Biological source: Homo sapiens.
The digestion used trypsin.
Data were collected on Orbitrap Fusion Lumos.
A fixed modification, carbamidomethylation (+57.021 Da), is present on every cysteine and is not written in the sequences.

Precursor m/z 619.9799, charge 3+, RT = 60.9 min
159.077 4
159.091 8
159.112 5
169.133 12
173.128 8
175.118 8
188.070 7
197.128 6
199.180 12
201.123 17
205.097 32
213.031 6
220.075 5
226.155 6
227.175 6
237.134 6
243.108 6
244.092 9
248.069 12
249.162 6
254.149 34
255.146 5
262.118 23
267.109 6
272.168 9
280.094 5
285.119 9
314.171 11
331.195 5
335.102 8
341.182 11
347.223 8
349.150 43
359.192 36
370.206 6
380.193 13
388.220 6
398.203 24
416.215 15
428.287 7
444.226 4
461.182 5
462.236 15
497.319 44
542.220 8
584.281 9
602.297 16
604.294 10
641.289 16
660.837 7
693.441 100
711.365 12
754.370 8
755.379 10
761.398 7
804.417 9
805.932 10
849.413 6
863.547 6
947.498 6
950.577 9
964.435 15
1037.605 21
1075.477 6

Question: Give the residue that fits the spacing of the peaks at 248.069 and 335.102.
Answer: For a gap of 87.033, the match is serine (S), with residue mass 87.032.

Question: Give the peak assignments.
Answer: 175.118 is y1 +R, 272.168 is y2 +P, 497.319 is y4 +PK, 249.162 is y4²⁺, 693.441 is y6 +PV, 347.223 is y6²⁺, 863.547 is y8 +GI, 950.577 is y9 +S, 1037.605 is y10 +S, 805.932 is y15²⁺, 248.069 is b2 +SC, 335.102 is b3 +S, 255.146 is y2-NH3, 220.075 is a2, 416.215 is int(QLSS), 461.182 is int(SMNQ)

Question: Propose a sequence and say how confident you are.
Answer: SCSMNQLSSGIPVPKPR, very high

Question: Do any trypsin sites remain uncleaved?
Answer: None present.

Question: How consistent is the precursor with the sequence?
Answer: The mass error is -3.1 ppm, as the calculated m/z is 619.9818.

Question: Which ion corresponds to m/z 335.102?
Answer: The ion b3 accounts for m/z 335.102: the first 3 residues (SCS), charge 1+.

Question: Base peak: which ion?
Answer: The signal at m/z 693.441 corresponds to y6, namely the last 6 residues (PVPKPR), charge 1+.